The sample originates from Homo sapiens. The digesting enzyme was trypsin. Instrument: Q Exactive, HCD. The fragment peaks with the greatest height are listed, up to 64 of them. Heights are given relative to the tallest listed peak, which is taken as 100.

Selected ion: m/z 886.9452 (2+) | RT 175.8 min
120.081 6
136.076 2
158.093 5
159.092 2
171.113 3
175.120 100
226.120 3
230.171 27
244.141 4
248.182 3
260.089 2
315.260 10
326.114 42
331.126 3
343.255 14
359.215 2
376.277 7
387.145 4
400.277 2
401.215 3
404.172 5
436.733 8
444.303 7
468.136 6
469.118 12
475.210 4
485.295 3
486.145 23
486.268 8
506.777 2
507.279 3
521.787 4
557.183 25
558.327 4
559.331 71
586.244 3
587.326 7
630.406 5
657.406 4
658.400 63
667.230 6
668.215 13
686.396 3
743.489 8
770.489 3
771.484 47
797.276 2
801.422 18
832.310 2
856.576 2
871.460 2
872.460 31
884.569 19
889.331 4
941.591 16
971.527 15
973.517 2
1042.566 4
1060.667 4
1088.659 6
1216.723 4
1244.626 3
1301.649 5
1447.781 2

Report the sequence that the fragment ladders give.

The precursor has m/z 886.9452 and charge 2+, which gives a neutral mass of 1771.876 Da.

The y series goes from the C-terminus, and its starting value is water plus a proton (19.018):
y1 175.120: +156.102 = R
y2 326.114: +150.994 = C(+47.98)
y3 486.145: +160.031 = C(+57.02)
y4 557.183: +71.038 = A
y6 832.310: +275.127 = maybe F + Q; order not shown
y7 889.331: +57.021 = G
Interval from the last y ion to the full peptide (MH+): 883.55 = a gap that this step does not resolve

The b ladder begins at 1.007 (a proton) and is read from the N-terminus:
b1 343.255: +342.248 = L/I with the terminal +229.16
b2 444.303: +101.048 = T
b3 559.331: +115.028 = D
b4 658.400: +99.069 = V
b5 771.484: +113.084 = L/I
b6 884.569: +113.085 = L/I
b7 941.591: +57.022 = G
b8 1088.659: +147.068 = F
b9 1216.723: +128.064 = Q
b11 1447.781: +231.058 = maybe A + C(+57.02); order not shown
Final b -> MH+ less water: 307.09 = maybe C(+57.02) + F; order not shown

With a calculated mass of 1771.880 Da, (tmt)-ITDVIIGFQAC(cam)C(triox)R is the matched peptide. The masses do not tell L from I, so that choice is not read from the ladders.

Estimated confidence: fairly confident
Peak identities: 120.081 immonium F; 158.093 y_1-NH3; 171.113 int. IG; 175.120 y_1; 230.171 cleaved tag; 315.260 a_1; 326.114 y_2; 343.255 b_1; 444.303 b_2; 468.136 y_3-H2O; 469.118 y_3-NH3; 486.145 y_3; 557.183 y_4; 559.331 b_3; 630.406 a_4; 658.400 b_4; 668.215 y_5-NH3; 743.489 a_5; 771.484 b_5; 832.310 y_6; 856.576 a_6; 884.569 b_6; 889.331 y_7; 941.591 b_7; 1060.667 a_8; 1088.659 b_8; 1216.723 b_9; 1447.781 b_11